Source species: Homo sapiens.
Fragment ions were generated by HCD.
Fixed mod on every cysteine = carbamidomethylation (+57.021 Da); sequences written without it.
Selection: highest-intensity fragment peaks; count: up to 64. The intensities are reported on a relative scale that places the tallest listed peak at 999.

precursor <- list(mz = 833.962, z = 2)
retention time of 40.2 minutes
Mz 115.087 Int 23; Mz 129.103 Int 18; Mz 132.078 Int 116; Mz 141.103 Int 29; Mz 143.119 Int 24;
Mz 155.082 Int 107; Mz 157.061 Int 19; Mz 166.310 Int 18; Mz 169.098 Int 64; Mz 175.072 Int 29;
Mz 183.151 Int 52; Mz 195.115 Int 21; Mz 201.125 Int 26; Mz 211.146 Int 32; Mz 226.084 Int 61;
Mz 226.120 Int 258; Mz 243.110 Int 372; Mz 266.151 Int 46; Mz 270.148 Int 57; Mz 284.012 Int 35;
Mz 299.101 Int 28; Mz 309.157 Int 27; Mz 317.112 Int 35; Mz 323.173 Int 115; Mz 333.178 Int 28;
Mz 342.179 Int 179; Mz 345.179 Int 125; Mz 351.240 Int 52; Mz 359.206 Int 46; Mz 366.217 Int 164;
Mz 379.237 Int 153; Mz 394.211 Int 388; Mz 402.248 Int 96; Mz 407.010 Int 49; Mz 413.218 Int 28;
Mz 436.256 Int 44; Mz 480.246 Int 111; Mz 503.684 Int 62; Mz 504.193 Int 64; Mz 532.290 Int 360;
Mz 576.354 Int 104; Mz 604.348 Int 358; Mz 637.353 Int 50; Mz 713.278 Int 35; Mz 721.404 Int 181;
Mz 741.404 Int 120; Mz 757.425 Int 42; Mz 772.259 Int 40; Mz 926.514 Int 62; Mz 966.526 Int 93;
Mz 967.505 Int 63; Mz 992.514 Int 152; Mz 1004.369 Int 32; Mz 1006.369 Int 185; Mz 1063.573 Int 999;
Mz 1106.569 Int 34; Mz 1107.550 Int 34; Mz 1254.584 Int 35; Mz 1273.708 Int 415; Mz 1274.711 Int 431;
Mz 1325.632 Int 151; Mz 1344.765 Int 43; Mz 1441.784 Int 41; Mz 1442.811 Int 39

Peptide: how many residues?
Number of residues: 17.

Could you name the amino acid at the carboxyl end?
Arginine (R).

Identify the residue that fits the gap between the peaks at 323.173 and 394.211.
Gap of 71.038 observed, consistent with residue mass 71.037 for alanine (A).

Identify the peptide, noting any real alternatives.
#1 PGAPAPLPPQPQNGLGR (99%)

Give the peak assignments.
int. AP-CO at 141.103 | b2 at 155.082 | int. AP at 169.098 | int. PL-CO at 183.151 | int. PP at 195.115 | int. PL at 211.146 | b3 at 226.120 | int. QN at 243.110 | int. PAP at 266.151 | b4 at 323.173 | int. NGLG at 342.179 | a5 at 366.217 | int. PAPL at 379.237 | b5 at 394.211 | y4 at 402.248 | int. QNGL at 413.218 | int. LPPQ at 436.256 | y10^2 at 532.290 | a7 at 576.354 | b7 at 604.348 | y12^2 at 637.353 | y14^2 at 721.404 | y7 at 741.404 | b10 at 926.514 | y10 at 1063.573 | y12 at 1273.708 | y12 M+1 at 1274.711